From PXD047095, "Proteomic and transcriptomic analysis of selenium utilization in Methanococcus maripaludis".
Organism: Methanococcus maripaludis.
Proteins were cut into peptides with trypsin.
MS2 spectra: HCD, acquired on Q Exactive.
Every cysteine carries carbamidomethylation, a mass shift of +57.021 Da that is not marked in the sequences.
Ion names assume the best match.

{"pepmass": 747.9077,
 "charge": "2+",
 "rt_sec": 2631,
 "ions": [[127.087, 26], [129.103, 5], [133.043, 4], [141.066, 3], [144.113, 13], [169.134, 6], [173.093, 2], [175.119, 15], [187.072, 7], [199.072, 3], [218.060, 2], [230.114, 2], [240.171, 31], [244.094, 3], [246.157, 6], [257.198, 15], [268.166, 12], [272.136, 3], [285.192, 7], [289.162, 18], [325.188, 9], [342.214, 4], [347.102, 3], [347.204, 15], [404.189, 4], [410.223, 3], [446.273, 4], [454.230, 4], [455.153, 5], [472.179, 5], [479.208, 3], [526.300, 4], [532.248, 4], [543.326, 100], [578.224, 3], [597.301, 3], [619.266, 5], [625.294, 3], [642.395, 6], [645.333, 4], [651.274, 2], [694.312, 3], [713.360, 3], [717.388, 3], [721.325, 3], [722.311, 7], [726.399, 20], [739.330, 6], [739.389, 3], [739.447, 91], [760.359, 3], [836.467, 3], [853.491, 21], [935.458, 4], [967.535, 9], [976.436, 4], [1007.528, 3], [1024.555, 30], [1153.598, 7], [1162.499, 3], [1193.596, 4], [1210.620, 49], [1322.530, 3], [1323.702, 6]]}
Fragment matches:
a1: 144.113
TA internal: 173.093
y1: 175.119
GE internal: 187.072
GEG internal: 244.094
y2: 246.157
a2: 257.198
b2-NH3: 268.166
b2: 285.192
b3-NH3: 325.188
b3: 342.214
y3: 347.204
y4: 446.273
b4-NH3: 454.230
y5-NH3: 526.300
y5: 543.326
y12-NH3++: 597.301
b6-NH3: 625.294
y6: 642.395
p-NH3++: 739.389
y7: 739.447
y8-NH3: 836.467
y8: 853.491
b9-NH3: 935.458
y9: 967.535
y10-NH3: 1007.528
y10: 1024.555
y11: 1153.598
y12-NH3: 1193.596
y12: 1210.620
y13: 1323.702
Putative peptide: (+43.01)-KLGEGNNPVPVTAR, 0.60; else K(+43.01)LGEGNNPVPVTAR, 0.30
The site of the modification is ambiguous.
Observed mass: 1493.801 Da